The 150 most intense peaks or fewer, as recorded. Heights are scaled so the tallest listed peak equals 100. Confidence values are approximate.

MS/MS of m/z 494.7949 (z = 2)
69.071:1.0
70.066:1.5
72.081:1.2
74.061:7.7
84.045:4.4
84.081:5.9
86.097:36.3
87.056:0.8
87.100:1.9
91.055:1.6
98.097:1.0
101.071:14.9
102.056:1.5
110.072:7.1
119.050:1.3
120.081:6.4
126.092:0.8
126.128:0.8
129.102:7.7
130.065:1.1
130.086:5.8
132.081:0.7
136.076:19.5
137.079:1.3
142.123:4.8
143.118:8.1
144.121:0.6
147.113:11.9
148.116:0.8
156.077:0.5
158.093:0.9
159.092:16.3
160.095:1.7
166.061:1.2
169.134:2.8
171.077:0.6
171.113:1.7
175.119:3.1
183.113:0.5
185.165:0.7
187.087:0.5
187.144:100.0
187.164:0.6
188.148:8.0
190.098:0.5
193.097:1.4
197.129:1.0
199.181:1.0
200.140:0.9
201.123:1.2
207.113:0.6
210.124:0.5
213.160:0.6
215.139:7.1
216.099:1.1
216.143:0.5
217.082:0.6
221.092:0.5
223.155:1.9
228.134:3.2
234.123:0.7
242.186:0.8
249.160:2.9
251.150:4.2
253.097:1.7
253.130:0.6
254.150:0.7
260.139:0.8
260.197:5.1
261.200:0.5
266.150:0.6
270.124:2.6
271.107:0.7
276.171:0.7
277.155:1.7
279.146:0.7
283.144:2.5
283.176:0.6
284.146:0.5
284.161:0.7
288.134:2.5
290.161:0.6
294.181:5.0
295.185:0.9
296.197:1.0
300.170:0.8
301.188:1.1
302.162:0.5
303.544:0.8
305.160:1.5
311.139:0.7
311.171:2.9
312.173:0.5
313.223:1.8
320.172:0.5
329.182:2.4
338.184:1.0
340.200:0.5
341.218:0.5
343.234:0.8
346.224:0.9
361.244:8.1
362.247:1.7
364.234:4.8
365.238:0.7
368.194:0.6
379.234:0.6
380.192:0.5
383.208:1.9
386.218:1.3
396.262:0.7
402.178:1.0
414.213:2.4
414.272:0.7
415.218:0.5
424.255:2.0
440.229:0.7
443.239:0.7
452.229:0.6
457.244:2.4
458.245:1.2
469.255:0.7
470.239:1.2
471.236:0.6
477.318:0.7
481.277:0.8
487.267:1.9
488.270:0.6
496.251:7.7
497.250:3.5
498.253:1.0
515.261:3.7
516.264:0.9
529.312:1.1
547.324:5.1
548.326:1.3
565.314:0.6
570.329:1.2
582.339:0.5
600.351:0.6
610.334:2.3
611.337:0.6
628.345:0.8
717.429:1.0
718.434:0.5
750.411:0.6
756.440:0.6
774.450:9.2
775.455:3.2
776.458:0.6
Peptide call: TLGGIWTLK [99%]
Formula: C47H77N11O12 | Theoretical neutral mass: 987.5753 Da | Precursor mass error: -0.1 ppm | Precursor neutral mass: 987.575 Da | Residues whose order the peaks leave open: T1-L2
Assignments: 74.061 a1, 84.081 imm. K-NH3, 86.097 imm. L/I, 87.100 imm. L/I isotope, 129.102 y1-H2O, 130.086 y1-NH3, 143.118 int(LG-CO), 144.121 int(LG-CO) isotope, 147.113 y1, 148.116 y1 isotope, 159.092 imm. W, 160.095 imm. W isotope, 171.113 int(LG), 187.144 a2, 188.148 a2 isotope, 197.129 b2-H2O, 215.139 b2, 216.143 b2 isotope, 228.134 int(LGG), 242.186 y2-H2O, 254.150 b3-H2O, 260.139 int(WT-CO), 260.197 y2, 261.200 y2 isotope, 270.124 int(WT-H2O), 288.134 int(WT), 300.170 int(IW), 301.188 a4, 311.171 b4-H2O, 312.173 b4-H2O isotope, 329.182 b4, 341.218 int(LGGI), 343.234 y3-H2O, 361.244 y3, 362.247 y3 isotope, 414.213 int(GGIW), 415.218 int(GGIW) isotope, 424.255 b5-H2O, 529.312 y4-H2O, 547.324 y4, 548.326 y4 isotope, 600.351 a6, 610.334 b6-H2O, 611.337 b6-H2O isotope, 628.345 b6, 717.429 y6, 718.434 y6 isotope, 756.440 y7-H2O, 774.450 y7, 775.455 y7 isotope, 776.458 y7 2nd isotope
Apparently also in the isolation window: LIHLSEGYIYFK (3+), giving 294.181 y2, 364.234 b3, 457.244 y3, 477.318 b4, 570.329 y4, 750.411 b7

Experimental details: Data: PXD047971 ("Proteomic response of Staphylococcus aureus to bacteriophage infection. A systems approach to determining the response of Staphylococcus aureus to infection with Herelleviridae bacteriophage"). The analysed material came from Staphylococcus aureus. Experimental condition: strain: SA191REV (sequence type 239); material: cells; medium: LB. The protease here was trypsin. The instrument used was Q Exactive HF.